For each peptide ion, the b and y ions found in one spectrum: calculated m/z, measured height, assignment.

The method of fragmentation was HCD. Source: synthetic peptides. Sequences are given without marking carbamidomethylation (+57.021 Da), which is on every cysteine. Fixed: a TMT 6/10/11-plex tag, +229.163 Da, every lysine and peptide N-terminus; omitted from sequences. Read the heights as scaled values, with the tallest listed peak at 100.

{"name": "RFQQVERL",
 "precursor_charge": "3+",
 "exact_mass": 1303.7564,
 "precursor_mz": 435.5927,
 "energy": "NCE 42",
 "peaks": [[132.102,15,"y1"],[193.639,44,"b1^2"],[258.661,2,"y4^2"],[267.173,8,"b2^2"],[288.203,44,"y2"],[322.690,10,"y5^2"],[331.203,27,"b3^2"],[386.271,10,"b1"],[386.719,7,"y6^2"],[395.232,74,"b4^2"],[417.246,48,"y3"],[444.766,20,"b5^2"],[509.288,34,"b6^2"],[516.314,100,"y4"],[533.340,60,"b2"],[644.373,54,"y5"],[661.398,12,"b3"],[772.431,13,"y6"],[789.457,9,"b4"],[919.500,7,"y7"]]}

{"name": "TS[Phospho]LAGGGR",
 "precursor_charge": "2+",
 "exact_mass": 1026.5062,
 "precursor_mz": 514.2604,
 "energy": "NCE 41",
 "peaks": [[175.119,100,"y1"],[289.162,16,"y3"],[331.218,30,"b1"],[346.183,25,"y4"],[417.220,35,"y5"],[530.305,33,"y6"]]}

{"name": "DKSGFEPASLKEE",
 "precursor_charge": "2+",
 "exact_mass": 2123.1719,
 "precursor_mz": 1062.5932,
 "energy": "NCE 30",
 "peaks": [[345.197,22,"b1"],[634.361,24,"y3"],[702.455,18,"b2"],[747.445,16,"y4"],[789.487,16,"b3"],[834.477,16,"y5"],[846.509,11,"b4"],[890.498,100,"y12^2"],[924.545,46,"b11^2"],[989.067,61,"b12^2"],[993.577,13,"b5"],[1002.567,58,"y7"],[1122.620,51,"b6"],[1131.609,7,"y8"],[1290.709,5,"b8"],[1335.699,7,"y10"],[1422.731,6,"y11"]]}

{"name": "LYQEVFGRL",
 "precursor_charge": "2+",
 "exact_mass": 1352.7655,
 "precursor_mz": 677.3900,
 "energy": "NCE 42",
 "peaks": [[132.102,3,"y1"],[288.203,6,"y2"],[343.254,68,"b1"],[345.224,10,"y3"],[492.293,10,"y4"],[506.318,44,"b2"],[591.361,24,"y5"],[611.843,6,"b8^2"],[634.376,46,"b3"],[720.404,8,"y6"],[763.419,100,"b4"],[848.462,9,"y7"],[862.487,33,"b5"],[1009.556,6,"b6"],[1011.526,34,"y8"],[1066.577,9,"b7"]]}

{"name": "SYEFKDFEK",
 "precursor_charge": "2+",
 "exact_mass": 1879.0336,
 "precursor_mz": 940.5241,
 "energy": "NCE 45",
 "peaks": [[317.202,94,"b1"],[376.276,71,"y1"],[480.266,50,"b2"],[505.318,21,"y2"],[609.308,100,"b3"],[614.834,5,"b6^2"],[652.387,46,"y3"],[756.377,20,"b4"],[767.414,19,"y4"],[1113.635,9,"b5"],[1124.672,5,"y5"],[1228.661,29,"b6"],[1375.730,3,"b7"]]}

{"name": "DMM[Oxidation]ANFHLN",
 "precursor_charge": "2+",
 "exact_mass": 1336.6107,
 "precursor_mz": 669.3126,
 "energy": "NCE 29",
 "peaks": [[133.061,7,"y1"],[246.145,8,"y2"],[345.197,10,"b1"],[383.204,20,"y3"],[476.238,3,"b2"],[530.272,3,"y4"],[546.744,100,"b7^2"],[603.286,31,"b8^2"],[623.273,6,"b3"],[644.315,2,"y5"],[694.310,5,"b4"],[808.353,26,"b5"],[955.422,47,"b6"],[1092.480,3,"b7"]]}

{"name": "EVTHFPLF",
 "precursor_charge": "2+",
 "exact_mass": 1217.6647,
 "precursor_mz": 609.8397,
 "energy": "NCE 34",
 "peaks": [[166.086,2,"y1"],[279.170,22,"y2"],[348.698,75,"b4^2"],[359.213,12,"b1"],[376.223,47,"y3"],[422.232,37,"b5^2"],[458.281,16,"b2"],[470.758,12,"b6^2"],[523.292,5,"y4"],[527.300,7,"b7^2"],[559.329,65,"b3"],[696.388,100,"b4"],[843.456,40,"b5"]]}